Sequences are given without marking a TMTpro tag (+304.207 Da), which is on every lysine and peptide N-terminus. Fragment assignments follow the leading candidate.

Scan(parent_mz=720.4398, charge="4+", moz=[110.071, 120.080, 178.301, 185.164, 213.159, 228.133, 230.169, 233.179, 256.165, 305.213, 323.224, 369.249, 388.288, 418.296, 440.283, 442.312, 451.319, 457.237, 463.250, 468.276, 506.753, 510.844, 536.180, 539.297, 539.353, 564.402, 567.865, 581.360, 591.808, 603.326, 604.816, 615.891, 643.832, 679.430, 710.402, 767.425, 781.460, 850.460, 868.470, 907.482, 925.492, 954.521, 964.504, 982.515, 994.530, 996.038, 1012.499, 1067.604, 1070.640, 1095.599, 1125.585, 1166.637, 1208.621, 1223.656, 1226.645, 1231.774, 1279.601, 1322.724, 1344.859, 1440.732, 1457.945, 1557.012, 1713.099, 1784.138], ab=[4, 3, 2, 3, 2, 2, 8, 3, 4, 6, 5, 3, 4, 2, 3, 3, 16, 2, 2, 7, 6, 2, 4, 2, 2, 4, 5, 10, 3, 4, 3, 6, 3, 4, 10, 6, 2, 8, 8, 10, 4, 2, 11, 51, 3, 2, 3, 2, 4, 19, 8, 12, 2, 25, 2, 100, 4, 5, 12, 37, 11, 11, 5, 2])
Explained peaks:
y1 +K 451.319
y2^2+ +K 442.312
y3^2+ +H 510.844
y4^2+ +G 539.353
y5^2+ +G 567.865
y6 +P 1231.774
y7 +L 1344.859
y8 +L 1457.945
y9 +V 1557.012
y11 +GV 1713.099
y12 +A 1784.138
b1 +Y 468.276
b2 +L 581.360
b3 +E 710.402
b4 +G 767.425
b5 +T 868.470
b6 +G 925.492
b7 +G 982.515
b8 +L 1095.599
b9 +A 1166.637
b10 +G 1223.656
b11 +V 1322.724
b5-H2O 850.460
b6-H2O 907.482
b7-H2O 964.504
a1 440.283
a7 954.521
a8 1067.604
int VL-CO 185.164
int VL 213.159
int GGL 228.133
int GVV 256.165
int GVVL 369.249
int PGGHK 781.460
imm H 110.071
intact tag 305.213
Rank 1: YLEGTGGLAGVVLLPGGHKK (prob. 0.99)
Mods: only the fixed ones | Elemental formula: C114[13C]21H223N27[15N]6O34 | Backbone bonds with an ion: 19 of 19 | Protein: Epiplakin (Eppk1, Q8R0W0) | Observed mass: 2877.730 Da

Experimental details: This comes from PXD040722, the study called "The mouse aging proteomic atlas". Sample: Mus musculus. Conditions of this sample: strain: C57BL/6J; genotype: wild type; mixed in run: ages 6, 15, 24 and 30 months. The enzyme used for digestion was trypsin. Run on Orbitrap Fusion Lumos.